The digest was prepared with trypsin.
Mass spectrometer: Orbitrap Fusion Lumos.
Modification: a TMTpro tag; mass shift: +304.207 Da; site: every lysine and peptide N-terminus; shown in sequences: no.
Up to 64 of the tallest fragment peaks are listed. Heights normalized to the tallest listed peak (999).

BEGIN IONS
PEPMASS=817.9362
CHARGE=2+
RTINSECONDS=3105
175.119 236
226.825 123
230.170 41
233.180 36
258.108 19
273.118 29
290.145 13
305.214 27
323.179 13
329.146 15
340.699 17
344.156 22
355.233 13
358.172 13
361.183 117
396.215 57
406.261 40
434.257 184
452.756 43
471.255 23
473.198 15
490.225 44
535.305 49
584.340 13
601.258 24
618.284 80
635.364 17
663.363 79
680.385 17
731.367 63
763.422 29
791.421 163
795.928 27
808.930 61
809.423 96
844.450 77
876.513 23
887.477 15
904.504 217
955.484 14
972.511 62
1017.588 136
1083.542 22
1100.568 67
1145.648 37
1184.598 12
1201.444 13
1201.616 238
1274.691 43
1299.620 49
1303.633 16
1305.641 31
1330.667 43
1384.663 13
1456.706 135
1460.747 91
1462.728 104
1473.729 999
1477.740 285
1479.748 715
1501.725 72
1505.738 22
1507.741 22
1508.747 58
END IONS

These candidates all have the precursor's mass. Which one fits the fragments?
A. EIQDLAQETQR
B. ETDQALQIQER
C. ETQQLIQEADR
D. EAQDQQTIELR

C
b and y ions matched in the spectrum: 4 for A, 6 for B, 19 for C and 5 for D.

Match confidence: 0.99
Annotation:
- 175.119: y1
- 258.108: int(QE)
- 273.118: y2-NH3
- 290.145: y2
- 305.214: intact tag
- 329.146: int(QEA)
- 344.156: y3-NH3
- 355.233: int(QLI)
- 358.172: int(TQQ)
- 361.183: y3
- 406.261: a1
- 434.257: b1
- 471.255: int(TQQL)
- 473.198: y4-NH3
- 490.225: y4
- 535.305: b2
- 601.258: y5-NH3
- 618.284: y5
- 635.364: a3
- 663.363: b3
- 731.367: y6
- 763.422: a4
- 791.421: b4
- 808.930: prec-H2O++
- 809.423: prec-NH3++
- 844.450: y7
- 876.513: a5
- 887.477: b5-NH3
- 904.504: b5
- 955.484: y8-NH3
- 972.511: y8
- 1017.588: b6
- 1083.542: y9-NH3
- 1100.568: y9
- 1145.648: b7
- 1184.598: y10-NH3
- 1201.616: y10
- 1274.691: b8
- 1460.747: b10